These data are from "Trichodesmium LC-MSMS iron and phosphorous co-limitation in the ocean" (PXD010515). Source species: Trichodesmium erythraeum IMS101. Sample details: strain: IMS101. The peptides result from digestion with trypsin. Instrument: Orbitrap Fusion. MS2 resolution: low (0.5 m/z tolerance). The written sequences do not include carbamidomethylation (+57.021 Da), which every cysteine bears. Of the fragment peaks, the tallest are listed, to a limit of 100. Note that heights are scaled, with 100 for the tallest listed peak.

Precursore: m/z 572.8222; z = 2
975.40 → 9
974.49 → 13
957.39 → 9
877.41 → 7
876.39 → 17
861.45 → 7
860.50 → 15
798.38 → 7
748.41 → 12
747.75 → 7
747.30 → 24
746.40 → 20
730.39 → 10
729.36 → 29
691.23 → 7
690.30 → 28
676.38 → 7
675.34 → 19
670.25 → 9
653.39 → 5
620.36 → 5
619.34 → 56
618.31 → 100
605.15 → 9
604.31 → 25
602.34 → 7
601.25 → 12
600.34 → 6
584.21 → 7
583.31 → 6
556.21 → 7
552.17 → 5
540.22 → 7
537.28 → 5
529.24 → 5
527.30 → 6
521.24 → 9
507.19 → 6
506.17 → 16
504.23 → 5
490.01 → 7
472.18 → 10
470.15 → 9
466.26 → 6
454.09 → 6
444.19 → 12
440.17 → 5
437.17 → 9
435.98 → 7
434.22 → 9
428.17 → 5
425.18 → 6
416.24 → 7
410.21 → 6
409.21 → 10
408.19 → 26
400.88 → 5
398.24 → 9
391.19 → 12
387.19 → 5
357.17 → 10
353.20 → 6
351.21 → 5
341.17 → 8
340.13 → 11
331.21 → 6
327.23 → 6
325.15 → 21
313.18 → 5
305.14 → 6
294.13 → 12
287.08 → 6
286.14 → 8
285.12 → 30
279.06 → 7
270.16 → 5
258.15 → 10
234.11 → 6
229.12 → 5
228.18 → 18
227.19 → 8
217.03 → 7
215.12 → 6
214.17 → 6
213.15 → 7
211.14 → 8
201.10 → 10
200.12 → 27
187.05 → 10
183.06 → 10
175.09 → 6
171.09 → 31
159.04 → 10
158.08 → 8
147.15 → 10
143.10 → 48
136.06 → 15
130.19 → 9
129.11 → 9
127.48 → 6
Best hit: AVNLEPLNFK (prob. 0.99)
Modifications: none | Precursor mass error: +0.9 ppm | Share of listed intensity explained: 38% | Bond coverage: 9 of 9 | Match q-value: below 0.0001 | Source protein: TPR repeat (Tery_1518, Q115M2) | Observed mass: 1143.630 Da | Stretches of unproven order: none
Assigned peaks:
147.15,y1
294.13,y2
408.19,y3
521.24,y4
618.31,y5
747.30,y6
860.50,y7
974.49,y8
537.28,y9 2+
171.09,b2
285.12,b3
398.24,b4
527.30,b5
129.11,y1-H2O
391.19,y3-NH3
504.23,y4-NH3
600.34,y5-H2O
601.25,y5-NH3
729.36,y6-H2O
143.10,a2
409.21,y3 M+1
730.39,y6-H2O M+1
861.45,y7 M+1
975.40,y8 M+1